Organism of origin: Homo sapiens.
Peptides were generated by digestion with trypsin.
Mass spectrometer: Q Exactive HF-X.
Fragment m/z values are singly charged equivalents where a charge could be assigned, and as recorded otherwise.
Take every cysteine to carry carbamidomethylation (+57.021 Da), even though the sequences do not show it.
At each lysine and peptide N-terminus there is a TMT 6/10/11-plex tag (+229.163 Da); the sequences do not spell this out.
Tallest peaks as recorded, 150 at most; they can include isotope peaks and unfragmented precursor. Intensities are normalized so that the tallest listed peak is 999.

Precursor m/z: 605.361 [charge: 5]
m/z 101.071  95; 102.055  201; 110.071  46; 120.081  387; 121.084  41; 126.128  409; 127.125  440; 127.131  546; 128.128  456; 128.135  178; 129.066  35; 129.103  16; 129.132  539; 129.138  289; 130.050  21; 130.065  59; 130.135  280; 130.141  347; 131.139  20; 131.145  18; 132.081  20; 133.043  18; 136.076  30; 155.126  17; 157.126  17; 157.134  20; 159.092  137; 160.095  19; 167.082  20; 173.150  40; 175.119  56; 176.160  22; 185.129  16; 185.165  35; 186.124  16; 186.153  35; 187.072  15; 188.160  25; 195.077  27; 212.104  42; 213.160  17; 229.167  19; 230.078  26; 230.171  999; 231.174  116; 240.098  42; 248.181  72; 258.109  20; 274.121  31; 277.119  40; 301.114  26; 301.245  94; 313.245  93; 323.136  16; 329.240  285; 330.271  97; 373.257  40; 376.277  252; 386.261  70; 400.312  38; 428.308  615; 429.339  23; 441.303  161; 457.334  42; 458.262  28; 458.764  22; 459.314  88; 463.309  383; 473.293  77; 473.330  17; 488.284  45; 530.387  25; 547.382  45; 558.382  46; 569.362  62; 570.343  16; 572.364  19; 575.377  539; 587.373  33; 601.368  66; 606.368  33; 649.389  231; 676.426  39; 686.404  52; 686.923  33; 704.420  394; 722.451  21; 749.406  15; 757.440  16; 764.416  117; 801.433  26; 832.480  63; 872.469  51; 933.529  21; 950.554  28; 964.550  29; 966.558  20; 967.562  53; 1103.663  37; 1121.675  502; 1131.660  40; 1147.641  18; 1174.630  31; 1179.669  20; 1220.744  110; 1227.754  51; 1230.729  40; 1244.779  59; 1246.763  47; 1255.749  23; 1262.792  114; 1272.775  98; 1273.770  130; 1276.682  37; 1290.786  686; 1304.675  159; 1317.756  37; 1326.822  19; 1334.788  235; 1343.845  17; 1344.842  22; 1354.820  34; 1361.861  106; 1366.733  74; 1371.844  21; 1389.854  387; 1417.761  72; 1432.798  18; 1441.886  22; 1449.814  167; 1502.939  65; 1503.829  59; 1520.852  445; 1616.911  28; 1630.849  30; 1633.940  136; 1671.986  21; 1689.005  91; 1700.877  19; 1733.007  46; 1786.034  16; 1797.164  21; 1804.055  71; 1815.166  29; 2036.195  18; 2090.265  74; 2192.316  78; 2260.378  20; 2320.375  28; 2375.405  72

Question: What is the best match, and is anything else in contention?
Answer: VVFEQTKVIADNVKDWSK, probability 99%

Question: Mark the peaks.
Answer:
376.277: y1
463.309: y2
649.389: y3
764.416: y4
1121.675: y5
1220.744: y6
1334.788: y7
1449.814: y8
1520.852: y9
1633.940: y10
1733.007: y11
2090.265: y12
329.240: b1
428.308: b2
575.377: b3
704.420: b4
832.480: b5
933.529: b6
1290.786: b7
1389.854: b8
1502.939: b9
1689.005: b11
1103.663: y5-H2O
1317.756: y7-NH3
1432.798: y8-NH3
1503.829: y9-NH3
1616.911: y10-NH3
686.404: b4-H2O
1272.775: b7-H2O
1273.770: b7-NH3
1371.844: b8-H2O
686.923: b8-NH3^2
1671.986: b11-NH3
1786.034: b12-NH3
301.245: a1
400.312: a2
547.382: a3
676.426: a4
1262.792: a7
1361.861: a8
157.134: int IA-CO
185.129: int IA
185.165: int VI-CO
187.072: int AD
213.160: int VI
230.078: int DN
240.098: int EQ-H2O
258.109: int EQ
274.121: int WS
277.119: int FE
301.114: int ADN
429.339: int KV-CO
441.303: int TK-H2O
457.334: int KV
459.314: int TK
473.293: int KD
558.382: int TKV
569.362: int QTK-H2O
572.364: int VKD
587.373: int QTK
101.071: immonium Q
102.055: immonium E
120.081: immonium F
159.092: immonium W
230.171: whole tag
126.128: reporter ion
127.125: reporter ion
127.131: reporter ion
128.128: reporter ion
128.135: reporter ion
129.132: reporter ion
129.138: reporter ion
130.135: reporter ion
130.141: reporter ion
131.139: reporter ion
131.145: reporter ion
121.084: immonium F 13C
160.095: immonium W 13C
231.174: whole tag 13C

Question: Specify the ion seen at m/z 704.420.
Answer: The ion b4 accounts for m/z 704.420: the first 4 residues (VVFE), charge 1+.

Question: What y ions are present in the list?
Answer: y1, y2, y3, y4, y5, y6, y7, y8, y9, y10, y11 and y12.